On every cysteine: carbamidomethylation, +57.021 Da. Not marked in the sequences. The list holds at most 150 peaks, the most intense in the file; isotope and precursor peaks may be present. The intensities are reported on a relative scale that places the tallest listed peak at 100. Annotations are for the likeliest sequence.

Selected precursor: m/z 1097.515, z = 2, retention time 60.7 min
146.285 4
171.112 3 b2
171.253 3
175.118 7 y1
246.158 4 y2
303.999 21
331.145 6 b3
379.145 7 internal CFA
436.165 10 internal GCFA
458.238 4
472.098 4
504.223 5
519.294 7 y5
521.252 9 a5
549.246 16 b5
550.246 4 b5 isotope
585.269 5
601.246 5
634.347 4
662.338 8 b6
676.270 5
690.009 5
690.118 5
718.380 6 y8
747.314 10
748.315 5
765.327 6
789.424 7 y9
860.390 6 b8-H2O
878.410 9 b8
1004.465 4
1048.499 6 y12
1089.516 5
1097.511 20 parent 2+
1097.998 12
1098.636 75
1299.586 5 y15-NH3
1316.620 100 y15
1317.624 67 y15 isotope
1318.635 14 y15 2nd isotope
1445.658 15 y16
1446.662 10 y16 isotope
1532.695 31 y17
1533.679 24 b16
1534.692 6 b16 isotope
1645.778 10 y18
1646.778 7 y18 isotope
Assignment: IGCFALSEPGNGSDAGAAATTAR - 0.99
Mods: only the fixed ones
Elemental formula: C90H144N28O34S
Theoretical neutral mass: 2193.0120 Da
Matched intensity: 70%
Bonds covered: 13 of 22
Protein match: Short-chain specific acyl-CoA dehydrogenase, mitochondrial (ACADS, Q3ZBF6)
Position in protein: 149-171
Order taken from the database: I1-G2, F4-A5, P9-N11, G12-D14, A19-T21

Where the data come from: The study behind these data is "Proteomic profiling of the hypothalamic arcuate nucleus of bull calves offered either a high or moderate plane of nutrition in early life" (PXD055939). Material from Bos taurus was analysed. Sample conditions: material: hypothalamic arcuate nucleus. The proteins had been digested by trypsin. The peptide ions were fragmented by HCD; the mass spectrometer was Q Exactive HF.